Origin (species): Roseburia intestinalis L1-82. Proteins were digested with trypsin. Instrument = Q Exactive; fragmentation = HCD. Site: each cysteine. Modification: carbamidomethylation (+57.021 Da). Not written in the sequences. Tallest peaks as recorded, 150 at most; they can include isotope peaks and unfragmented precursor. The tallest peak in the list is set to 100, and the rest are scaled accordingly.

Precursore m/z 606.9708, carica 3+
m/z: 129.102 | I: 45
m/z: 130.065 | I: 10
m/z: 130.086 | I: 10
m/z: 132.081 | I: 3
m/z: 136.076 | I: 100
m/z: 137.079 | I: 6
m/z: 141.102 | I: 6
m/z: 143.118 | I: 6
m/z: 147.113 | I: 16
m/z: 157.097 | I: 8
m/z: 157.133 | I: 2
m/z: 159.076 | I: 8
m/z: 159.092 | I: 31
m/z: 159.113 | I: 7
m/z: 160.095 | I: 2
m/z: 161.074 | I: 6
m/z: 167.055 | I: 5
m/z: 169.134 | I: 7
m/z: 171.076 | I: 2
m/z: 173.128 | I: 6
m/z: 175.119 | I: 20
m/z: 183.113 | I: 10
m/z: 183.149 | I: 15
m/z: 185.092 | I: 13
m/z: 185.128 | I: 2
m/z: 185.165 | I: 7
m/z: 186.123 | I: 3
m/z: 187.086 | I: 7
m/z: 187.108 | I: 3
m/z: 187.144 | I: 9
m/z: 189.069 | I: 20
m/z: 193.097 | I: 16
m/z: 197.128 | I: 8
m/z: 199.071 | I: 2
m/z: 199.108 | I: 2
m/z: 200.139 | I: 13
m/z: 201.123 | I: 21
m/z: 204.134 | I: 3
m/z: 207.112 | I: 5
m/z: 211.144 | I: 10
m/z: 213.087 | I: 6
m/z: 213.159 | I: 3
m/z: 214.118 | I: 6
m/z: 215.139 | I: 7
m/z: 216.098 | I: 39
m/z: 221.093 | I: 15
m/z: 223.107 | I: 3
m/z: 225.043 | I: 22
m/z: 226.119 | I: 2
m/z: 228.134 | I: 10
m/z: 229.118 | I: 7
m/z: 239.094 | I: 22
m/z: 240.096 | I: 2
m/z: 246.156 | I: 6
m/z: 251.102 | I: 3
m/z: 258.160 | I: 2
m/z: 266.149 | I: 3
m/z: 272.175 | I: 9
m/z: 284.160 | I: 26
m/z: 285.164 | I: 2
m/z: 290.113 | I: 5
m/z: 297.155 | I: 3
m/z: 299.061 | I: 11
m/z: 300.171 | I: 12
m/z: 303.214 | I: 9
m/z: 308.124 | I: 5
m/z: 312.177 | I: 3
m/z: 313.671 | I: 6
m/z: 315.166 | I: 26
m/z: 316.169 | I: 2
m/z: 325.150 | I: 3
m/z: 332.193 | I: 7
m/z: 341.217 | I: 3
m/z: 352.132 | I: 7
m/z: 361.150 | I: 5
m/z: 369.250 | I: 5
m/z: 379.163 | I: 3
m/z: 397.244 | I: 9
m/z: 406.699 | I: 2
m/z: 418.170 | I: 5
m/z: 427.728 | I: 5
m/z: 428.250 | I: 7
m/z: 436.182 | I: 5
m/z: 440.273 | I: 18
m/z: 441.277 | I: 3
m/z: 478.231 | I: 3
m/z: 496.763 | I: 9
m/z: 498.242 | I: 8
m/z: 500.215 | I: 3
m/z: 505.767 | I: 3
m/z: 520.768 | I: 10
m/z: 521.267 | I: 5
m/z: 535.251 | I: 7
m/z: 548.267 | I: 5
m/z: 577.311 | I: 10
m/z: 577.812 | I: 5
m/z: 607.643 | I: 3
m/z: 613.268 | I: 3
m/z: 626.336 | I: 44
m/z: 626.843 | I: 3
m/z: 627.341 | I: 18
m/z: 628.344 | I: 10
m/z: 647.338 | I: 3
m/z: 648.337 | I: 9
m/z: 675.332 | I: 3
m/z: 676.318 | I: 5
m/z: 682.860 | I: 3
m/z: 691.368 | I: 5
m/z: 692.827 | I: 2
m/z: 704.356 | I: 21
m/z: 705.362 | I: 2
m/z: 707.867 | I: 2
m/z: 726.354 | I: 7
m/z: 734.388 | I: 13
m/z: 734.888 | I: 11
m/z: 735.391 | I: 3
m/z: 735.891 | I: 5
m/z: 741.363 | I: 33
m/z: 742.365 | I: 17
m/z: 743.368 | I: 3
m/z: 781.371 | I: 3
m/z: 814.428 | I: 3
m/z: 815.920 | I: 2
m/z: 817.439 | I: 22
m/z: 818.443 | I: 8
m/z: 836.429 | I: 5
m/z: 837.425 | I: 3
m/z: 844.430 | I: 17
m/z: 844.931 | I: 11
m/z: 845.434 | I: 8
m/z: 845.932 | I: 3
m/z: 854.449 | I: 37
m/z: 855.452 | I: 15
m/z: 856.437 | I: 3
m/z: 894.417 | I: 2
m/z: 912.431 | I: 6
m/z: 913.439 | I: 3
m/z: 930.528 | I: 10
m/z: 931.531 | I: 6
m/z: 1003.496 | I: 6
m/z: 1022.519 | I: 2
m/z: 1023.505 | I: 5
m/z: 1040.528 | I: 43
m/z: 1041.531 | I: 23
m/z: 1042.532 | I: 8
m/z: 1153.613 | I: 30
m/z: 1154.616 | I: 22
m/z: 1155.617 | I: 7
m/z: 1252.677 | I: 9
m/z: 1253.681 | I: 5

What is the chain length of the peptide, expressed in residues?
Its length is 15 residues.

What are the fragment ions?
  147.113 y1
  303.214 y2
  440.273 y3
  626.336 y5
  313.671 y5++
  741.363 y6
  854.449 y7
  427.728 y7++
  1040.528 y8
  520.768 y8++
  1153.613 y9
  577.311 y9++
  1252.677 y10
  734.388 y12++
  815.920 y13++
  844.430 y14++
  189.069 b2
  352.132 b3
  129.102 y1-H2O
  130.086 y1-NH3
  1022.519 y8-H2O
  1023.505 y8-NH3
  161.074 a2
  185.165 int(VL-CO)
  193.097 int(GY-CO)
  200.139 int(QV-CO)
  201.123 int(LD-CO)
  213.159 int(VL)
  216.098 int(SQ)
  221.093 int(GY)
  223.107 int(YS-CO)
  228.134 int(QV)
  229.118 int(LD)
  251.102 int(YS)
  272.175 int(LW-CO)
  290.113 int(GYS-H2O)
  297.155 int(SQV-H2O)
  300.171 int(LW)
  308.124 int(GYS)
  315.166 int(SQV)
  341.217 int(QVL)
  361.150 int(YSQ-H2O)
  379.163 int(YSQ)
  428.250 int(SQVL)
  436.182 int(GYSQ)
  478.231 int(YSQV)
  136.076 imm. Y
  159.092 imm. W
  137.079 imm. Y isotope
  160.095 imm. W isotope
  316.169 int(SQV) isotope
  441.277 y3 isotope
  521.267 y8++ isotope
  577.812 y9++ isotope
  627.341 y5 isotope
  628.344 y5 2nd isotope
  734.888 y12++ isotope
  735.391 y12++ 2nd isotope
  735.891 y12++ 3rd isotope
  742.365 y6 isotope
  743.368 y6 2nd isotope
  844.931 y14++ isotope
  845.434 y14++ 2nd isotope
  845.932 y14++ 3rd isotope
  855.452 y7 isotope
  1041.531 y8 isotope
  1042.532 y8 2nd isotope
  1154.616 y9 isotope
  1155.617 y9 2nd isotope
  1253.681 y10 isotope

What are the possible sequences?
1. MGYSQVLWLDGEHRK [99%]